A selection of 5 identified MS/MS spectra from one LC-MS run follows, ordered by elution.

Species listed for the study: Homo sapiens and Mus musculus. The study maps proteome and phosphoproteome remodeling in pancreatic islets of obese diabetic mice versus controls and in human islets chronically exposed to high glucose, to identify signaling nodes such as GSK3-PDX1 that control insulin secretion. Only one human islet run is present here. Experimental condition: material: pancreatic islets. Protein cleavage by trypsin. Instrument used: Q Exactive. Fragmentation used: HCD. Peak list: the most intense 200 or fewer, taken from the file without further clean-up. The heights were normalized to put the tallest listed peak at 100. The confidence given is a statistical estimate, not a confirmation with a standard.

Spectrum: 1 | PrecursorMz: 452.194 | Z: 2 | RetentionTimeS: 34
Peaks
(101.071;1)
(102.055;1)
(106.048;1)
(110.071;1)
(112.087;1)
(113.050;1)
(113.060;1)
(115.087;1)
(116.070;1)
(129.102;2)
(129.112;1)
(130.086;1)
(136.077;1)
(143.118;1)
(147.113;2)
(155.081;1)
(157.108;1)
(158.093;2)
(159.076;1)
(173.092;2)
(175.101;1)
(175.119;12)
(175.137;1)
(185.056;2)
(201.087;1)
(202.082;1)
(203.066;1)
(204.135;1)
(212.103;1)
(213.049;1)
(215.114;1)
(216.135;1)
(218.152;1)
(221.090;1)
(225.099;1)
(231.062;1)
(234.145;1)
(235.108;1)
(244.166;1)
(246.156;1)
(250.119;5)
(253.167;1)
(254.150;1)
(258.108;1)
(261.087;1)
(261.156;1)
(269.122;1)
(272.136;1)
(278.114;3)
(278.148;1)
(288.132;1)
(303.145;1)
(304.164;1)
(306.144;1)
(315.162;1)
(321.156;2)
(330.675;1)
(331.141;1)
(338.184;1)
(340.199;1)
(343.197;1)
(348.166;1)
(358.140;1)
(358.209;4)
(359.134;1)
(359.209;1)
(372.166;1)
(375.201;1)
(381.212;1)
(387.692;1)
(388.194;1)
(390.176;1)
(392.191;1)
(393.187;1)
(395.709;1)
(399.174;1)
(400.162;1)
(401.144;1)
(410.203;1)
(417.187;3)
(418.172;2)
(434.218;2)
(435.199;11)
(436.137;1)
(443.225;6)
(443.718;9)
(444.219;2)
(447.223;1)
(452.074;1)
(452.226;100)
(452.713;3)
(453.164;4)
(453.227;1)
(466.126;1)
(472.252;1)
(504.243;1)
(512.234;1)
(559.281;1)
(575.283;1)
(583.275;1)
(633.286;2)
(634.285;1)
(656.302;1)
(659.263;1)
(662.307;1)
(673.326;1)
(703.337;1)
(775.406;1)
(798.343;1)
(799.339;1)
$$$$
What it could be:
#1 DDNSNPGGK	0.90
Modifications: none; Elemental formula: C34H54N12O17; Calculated monoisotopic mass: 902.3730 Da; Share of listed intensity explained: 7%
Identified fragments:
358.209: y(4)+
129.102: y(1)-H2O+
147.113: y(1)+
559.281: y(6)+
231.062: b(2)+
203.066: a(2)+
204.135: y(2)+
656.302: y(7)-NH3+
673.326: y(7)+
130.086: y(1)-NH3+
261.156: y(3)+
472.252: y(5)+
340.199: y(4)-H2O+
359.209: y(4)+ isotope
213.049: b(2)-H2O+

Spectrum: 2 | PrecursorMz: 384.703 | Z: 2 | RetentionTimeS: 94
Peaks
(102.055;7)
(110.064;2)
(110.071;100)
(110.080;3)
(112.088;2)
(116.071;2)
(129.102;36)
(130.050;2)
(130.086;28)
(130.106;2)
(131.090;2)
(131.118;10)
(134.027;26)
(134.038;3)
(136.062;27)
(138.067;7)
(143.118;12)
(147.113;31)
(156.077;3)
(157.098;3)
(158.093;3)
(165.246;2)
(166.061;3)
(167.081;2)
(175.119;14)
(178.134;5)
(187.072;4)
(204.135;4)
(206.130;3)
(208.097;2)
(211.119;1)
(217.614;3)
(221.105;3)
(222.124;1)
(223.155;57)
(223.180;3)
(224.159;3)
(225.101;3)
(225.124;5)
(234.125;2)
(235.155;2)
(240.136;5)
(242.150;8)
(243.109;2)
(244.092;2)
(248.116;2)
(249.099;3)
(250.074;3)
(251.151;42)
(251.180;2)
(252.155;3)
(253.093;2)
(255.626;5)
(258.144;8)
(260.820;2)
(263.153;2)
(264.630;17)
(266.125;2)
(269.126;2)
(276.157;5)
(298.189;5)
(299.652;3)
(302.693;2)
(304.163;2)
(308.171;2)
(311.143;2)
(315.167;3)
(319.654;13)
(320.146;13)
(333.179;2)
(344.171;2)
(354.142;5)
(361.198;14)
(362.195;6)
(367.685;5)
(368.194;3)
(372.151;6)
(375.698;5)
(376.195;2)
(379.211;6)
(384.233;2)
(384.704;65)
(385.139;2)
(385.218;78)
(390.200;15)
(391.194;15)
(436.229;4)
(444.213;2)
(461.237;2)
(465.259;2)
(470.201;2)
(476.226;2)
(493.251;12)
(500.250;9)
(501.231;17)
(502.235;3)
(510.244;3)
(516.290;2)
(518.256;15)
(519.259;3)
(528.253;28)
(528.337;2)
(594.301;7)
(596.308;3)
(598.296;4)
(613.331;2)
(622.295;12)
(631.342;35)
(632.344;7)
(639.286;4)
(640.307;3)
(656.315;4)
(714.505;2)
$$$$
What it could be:
#1 HLQGGEK	0.99
Modifications: none; Elemental formula: C32H53N11O11; Calculated monoisotopic mass: 767.3926 Da; Share of listed intensity explained: 58%
Identified fragments:
110.071: H immonium
384.704: precursor++
223.155: a(2)+
251.151: b(2)+
129.102: y(1)-H2O+
631.342: y(6)+
147.113: y(1)+
130.086: y(1)-NH3+
501.231: y(5)-NH3+
518.256: y(5)+
390.200: y(4)+
361.198: b(3)-H2O+
622.295: b(6)+
493.251: b(5)+
500.250: y(5)-H2O+
242.150: int(LQ)
258.144: y(2)-H2O+
594.301: a(6)+
632.344: y(6)+ isotope
102.055: E immonium
372.151: int(QGGE)
379.211: b(3)+
375.698: precursor-H2O++
276.157: y(2)+
187.072: int(GE)
436.229: b(4)+
224.159: a(2)+ isotope
315.167: y(3)-H2O+
252.155: b(2)+ isotope
519.259: y(5)+ isotope
502.235: y(5)-NH3+ isotope
465.259: a(5)+
243.109: int(QGG)
333.179: y(3)+
476.226: b(5)-NH3+
244.092: int(GGE)
613.331: y(6)-H2O+
131.090: y(1)-NH3+ isotope
130.106: y(1)-H2O+ isotope

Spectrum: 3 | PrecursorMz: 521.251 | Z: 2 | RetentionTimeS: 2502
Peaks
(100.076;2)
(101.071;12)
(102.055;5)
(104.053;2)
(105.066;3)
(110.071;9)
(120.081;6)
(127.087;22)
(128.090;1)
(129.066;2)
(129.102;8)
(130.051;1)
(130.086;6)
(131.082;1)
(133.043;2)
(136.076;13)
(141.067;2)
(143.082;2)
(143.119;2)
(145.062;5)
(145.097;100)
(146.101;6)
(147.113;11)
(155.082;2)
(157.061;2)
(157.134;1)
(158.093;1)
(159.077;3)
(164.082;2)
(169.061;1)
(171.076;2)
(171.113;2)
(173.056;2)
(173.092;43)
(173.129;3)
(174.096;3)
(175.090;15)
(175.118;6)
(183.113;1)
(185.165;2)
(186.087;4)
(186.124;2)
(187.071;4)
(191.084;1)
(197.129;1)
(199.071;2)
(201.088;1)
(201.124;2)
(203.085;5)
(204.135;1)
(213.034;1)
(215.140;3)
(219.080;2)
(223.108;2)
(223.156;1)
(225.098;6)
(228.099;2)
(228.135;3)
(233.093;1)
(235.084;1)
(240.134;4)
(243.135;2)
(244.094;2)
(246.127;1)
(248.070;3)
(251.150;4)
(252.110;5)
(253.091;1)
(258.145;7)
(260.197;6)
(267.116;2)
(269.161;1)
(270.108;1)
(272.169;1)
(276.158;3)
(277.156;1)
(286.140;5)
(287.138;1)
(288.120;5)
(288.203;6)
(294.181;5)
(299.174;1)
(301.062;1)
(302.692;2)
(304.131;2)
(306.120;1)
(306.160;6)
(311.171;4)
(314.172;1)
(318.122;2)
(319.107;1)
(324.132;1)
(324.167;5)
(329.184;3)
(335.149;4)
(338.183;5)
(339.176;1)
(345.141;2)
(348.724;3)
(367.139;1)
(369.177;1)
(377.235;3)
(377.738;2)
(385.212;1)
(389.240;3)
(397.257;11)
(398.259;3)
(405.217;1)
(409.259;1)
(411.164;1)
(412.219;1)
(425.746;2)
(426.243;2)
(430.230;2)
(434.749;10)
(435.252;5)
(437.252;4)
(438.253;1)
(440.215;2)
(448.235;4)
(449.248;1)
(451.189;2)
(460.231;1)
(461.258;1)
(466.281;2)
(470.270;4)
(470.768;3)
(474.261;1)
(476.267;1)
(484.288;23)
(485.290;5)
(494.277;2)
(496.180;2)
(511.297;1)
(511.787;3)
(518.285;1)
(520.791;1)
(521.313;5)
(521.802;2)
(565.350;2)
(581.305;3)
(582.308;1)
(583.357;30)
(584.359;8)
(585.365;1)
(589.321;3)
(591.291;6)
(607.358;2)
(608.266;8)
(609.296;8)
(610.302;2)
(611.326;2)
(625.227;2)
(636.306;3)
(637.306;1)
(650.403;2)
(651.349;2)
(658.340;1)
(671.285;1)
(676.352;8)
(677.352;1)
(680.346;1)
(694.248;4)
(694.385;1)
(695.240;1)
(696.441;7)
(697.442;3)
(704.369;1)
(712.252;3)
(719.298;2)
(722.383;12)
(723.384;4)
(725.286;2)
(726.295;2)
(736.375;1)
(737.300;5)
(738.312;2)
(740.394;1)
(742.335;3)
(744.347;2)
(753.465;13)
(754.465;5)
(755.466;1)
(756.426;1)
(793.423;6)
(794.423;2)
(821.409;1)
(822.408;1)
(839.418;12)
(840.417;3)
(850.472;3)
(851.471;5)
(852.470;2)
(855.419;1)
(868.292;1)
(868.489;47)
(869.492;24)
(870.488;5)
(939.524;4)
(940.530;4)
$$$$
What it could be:
#1 AMYSAELEK	0.90
Modifications: none; Elemental formula: C45H72N10O16S; Calculated monoisotopic mass: 1040.4848 Da; Share of listed intensity explained: 12%
Identified fragments:
175.090: a(2)+
136.076: Y immonium
839.418: y(7)+
147.113: y(1)+
676.352: y(6)+
129.102: y(1)-H2O+
258.145: y(2)-H2O+
130.086: y(1)-NH3+
102.055: E immonium
203.085: b(2)+
389.240: y(3)+
276.158: y(2)+
840.417: y(7)+ isotope
589.321: y(5)+
104.053: M immonium
518.285: y(4)+
677.352: y(6)+ isotope
821.409: y(7)-H2O+
658.340: y(6)-H2O+
Another precursor seems to contribute: TADGIVSHLK [z=2] - b(2)+ 173.092, y(2)+ 260.197, b(3)+ 288.120, b(4)+ 345.141, y(3)+ 397.257, y(4)+ 484.288, y(5)+ 583.357, y(6)+ 696.441, y(7)+ 753.465, y(8)+ 868.489, y(9)+ 939.524

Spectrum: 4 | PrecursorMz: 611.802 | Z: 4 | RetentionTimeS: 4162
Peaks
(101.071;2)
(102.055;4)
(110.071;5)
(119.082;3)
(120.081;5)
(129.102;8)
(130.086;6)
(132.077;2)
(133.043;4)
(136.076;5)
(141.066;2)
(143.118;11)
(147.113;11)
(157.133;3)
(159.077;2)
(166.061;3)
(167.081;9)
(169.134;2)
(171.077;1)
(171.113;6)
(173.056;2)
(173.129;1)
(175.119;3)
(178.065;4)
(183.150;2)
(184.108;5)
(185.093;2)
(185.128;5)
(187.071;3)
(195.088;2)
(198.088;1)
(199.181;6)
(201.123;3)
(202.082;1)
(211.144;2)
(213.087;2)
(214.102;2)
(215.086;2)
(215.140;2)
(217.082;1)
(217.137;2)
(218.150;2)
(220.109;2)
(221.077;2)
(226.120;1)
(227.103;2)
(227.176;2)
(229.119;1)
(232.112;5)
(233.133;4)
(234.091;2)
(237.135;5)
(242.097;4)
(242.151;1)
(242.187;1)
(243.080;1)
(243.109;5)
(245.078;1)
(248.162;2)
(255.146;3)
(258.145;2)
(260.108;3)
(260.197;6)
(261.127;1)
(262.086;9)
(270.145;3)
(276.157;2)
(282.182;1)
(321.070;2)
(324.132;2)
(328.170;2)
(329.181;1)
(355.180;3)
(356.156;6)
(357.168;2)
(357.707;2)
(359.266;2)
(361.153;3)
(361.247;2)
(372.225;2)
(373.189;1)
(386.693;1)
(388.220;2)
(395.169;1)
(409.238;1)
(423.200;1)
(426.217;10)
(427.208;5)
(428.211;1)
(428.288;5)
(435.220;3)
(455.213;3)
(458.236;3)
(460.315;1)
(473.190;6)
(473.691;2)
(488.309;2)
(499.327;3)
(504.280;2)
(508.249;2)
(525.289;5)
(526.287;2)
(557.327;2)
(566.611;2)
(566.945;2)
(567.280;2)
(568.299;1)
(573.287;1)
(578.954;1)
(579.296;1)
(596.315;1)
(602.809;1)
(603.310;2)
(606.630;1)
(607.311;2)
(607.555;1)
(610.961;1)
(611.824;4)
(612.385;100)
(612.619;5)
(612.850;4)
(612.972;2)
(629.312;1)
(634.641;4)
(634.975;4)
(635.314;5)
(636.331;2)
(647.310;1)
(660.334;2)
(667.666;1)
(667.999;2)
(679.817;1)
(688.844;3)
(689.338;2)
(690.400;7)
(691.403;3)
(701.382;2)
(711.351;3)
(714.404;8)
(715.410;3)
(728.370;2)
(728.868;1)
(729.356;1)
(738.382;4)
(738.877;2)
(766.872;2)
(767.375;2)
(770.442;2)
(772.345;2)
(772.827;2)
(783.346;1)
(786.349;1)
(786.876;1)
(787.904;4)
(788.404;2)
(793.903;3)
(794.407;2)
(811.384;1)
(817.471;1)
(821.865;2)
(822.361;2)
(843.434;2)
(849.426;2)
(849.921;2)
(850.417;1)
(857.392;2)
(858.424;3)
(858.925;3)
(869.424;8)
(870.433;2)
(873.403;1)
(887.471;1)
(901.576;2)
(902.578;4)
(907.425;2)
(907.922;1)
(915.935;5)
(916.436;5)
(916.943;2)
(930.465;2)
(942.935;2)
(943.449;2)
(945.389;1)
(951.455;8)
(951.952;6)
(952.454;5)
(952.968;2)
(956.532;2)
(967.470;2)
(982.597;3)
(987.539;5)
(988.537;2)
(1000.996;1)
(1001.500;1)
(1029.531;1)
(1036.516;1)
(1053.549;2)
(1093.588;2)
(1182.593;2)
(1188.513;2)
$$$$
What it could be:
#1 QMIAVADENQNHHLEPEEVLK	0.99
Modifications: none; Elemental formula: C104H166N30O36S; Calculated monoisotopic mass: 2443.1802 Da; Share of listed intensity explained: 29%
Identified fragments:
147.113: y(1)+
426.217: b(4)-H2O+
714.404: y(6)+
951.455: y(16)++
129.102: y(1)-H2O+
951.952: y(16)++ isotope
260.197: y(2)+
130.086: y(1)-NH3+
635.314: y(16)+++ 2nd isotope
110.071: H immonium
916.436: y(15)++ isotope
427.208: b(4)-NH3+
525.289: b(5)-H2O+
952.454: y(16)++ 2nd isotope
915.935: y(15)++
232.112: a(2)+
102.055: E immonium
634.975: y(16)+++ isotope
634.641: y(16)+++
242.097: b(2)-H2O+
793.903: y(13)++
355.180: b(3)-H2O+
260.108: b(2)+
455.213: int(PEEV)
858.424: y(14)++
715.410: y(6)+ isotope
711.351: b(7)-H2O+
858.925: y(14)++ isotope
942.935: y(16)-NH3++
101.071: a(1)+
794.407: y(13)++ isotope
488.309: y(4)+
728.370: y(12)-NH3++
359.266: y(3)+
357.707: y(6)++
849.921: y(14)-H2O++ isotope
849.426: y(14)-H2O++
1093.588: y(9)+
667.999: y(17)+++ isotope
916.943: y(15)++ 2nd isotope
907.425: y(15)-NH3++
857.392: b(15)-NH3++
956.532: y(8)+
428.211: b(4)-NH3+ isotope
1000.996: y(17)++
243.080: b(2)-NH3+
1001.500: y(17)++ isotope
373.189: b(3)+
907.922: y(15)-NH3++ isotope
242.187: y(2)-H2O+
242.151: int(AVA)
729.356: b(7)+
667.666: y(17)+++
728.868: y(12)-NH3++ isotope
568.299: int(PEEVL)
607.555: precursor-NH3++++
850.417: y(14)-H2O++ 2nd isotope
1036.516: y(18)++

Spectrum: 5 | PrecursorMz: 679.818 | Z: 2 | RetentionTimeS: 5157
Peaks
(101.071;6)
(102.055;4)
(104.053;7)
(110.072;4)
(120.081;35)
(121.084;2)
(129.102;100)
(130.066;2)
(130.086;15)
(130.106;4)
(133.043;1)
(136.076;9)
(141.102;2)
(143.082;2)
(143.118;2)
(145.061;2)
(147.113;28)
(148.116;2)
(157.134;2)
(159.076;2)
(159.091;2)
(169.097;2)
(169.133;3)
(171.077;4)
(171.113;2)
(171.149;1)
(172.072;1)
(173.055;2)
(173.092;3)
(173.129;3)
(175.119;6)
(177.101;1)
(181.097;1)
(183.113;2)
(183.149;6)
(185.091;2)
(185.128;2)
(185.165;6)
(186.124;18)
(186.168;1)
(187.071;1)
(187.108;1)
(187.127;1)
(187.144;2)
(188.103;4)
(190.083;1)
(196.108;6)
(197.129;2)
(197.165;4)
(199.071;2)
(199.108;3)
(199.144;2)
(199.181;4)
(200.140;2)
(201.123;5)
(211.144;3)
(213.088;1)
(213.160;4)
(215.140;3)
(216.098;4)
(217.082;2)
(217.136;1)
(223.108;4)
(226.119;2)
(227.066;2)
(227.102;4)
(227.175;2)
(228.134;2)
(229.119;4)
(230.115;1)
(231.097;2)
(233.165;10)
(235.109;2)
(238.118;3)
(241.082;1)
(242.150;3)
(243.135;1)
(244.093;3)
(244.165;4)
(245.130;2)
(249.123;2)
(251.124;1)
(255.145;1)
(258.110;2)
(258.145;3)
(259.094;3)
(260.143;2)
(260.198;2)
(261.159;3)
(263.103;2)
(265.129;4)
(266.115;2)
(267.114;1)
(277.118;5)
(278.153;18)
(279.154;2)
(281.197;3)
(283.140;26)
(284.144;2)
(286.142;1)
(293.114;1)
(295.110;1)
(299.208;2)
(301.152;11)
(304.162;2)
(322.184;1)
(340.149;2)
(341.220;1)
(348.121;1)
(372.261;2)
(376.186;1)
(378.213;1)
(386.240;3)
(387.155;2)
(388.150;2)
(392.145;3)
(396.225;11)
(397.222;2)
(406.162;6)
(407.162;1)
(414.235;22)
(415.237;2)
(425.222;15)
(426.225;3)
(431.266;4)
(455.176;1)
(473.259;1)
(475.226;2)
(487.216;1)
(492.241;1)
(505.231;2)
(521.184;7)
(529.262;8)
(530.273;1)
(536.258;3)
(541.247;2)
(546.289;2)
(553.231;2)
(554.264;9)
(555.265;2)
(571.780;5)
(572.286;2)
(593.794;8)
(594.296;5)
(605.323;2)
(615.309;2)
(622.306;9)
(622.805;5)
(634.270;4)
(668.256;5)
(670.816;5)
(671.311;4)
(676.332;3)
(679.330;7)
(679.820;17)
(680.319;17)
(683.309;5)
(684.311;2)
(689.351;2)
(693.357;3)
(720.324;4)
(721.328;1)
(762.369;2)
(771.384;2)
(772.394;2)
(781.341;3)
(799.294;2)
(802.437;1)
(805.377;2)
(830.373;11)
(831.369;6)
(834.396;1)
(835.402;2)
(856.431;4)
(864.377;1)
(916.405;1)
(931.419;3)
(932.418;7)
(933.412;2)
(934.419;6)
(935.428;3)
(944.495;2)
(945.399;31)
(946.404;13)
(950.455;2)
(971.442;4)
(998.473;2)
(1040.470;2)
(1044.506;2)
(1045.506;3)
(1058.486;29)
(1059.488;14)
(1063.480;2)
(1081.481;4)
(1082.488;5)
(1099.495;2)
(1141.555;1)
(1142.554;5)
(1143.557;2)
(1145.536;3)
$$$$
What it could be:
#1 DGKLDFEEFMK	0.99
Modifications: none; Elemental formula: C61H91N13O20S; Calculated monoisotopic mass: 1357.6224 Da; Share of listed intensity explained: 65%
Identified fragments:
129.102: y(1)-H2O+
120.081: F immonium
945.399: y(7)+
1058.486: y(8)+
147.113: y(1)+
283.140: b(3)-H2O+
414.235: b(4)+
278.153: y(2)+
186.124: int(GK)
679.820: precursor++
680.319: precursor++ isotope
425.222: y(3)+
130.086: y(1)-NH3+
1059.488: y(8)+ isotope
946.404: y(7)+ isotope
830.373: y(6)+
396.225: b(4)-H2O+
301.152: b(3)+
554.264: y(4)+
622.306: y(10)++
529.262: b(5)+
593.794: y(9)++
521.184: int(DFEE)
104.053: M immonium
406.162: int(FEE)
934.419: b(8)+
831.369: y(6)+ isotope
594.296: y(9)++ isotope
622.805: y(10)++ isotope
683.309: y(5)+
201.123: int(LD-CO)
1082.488: b(9)+ isotope
277.118: int(FE)
670.816: precursor-H2O++
229.119: int(LD)
1081.481: b(9)+
102.055: E immonium
130.106: y(1)-H2O+ isotope
392.145: int(DFE)
386.240: a(4)+
676.332: b(6)+
426.225: y(3)+ isotope
259.094: int(EE)
536.258: y(4)-H2O+
935.428: b(8)+ isotope
235.109: int(DF-CO)
805.377: b(7)+
541.247: b(9)++
299.208: int(GKL)
505.231: int(LDFE)
260.143: y(2)-H2O+
148.116: y(1)+ isotope
284.144: b(3)-H2O+ isotope
249.123: int(FE-CO)
263.103: int(DF)
415.237: b(4)+ isotope
553.231: int(FEEF)
279.154: y(2)+ isotope
388.150: int(FEE-H2O)
555.265: y(4)+ isotope
173.055: b(2)+
121.084: F immonium isotope
145.061: a(2)+
1063.480: b(9)-H2O+
1040.470: y(8)-H2O+
684.311: y(5)+ isotope
231.097: int(EE-CO)
376.186: int(LDF)
916.405: b(8)-H2O+
407.162: int(FEE) isotope
241.082: int(EE-H2O)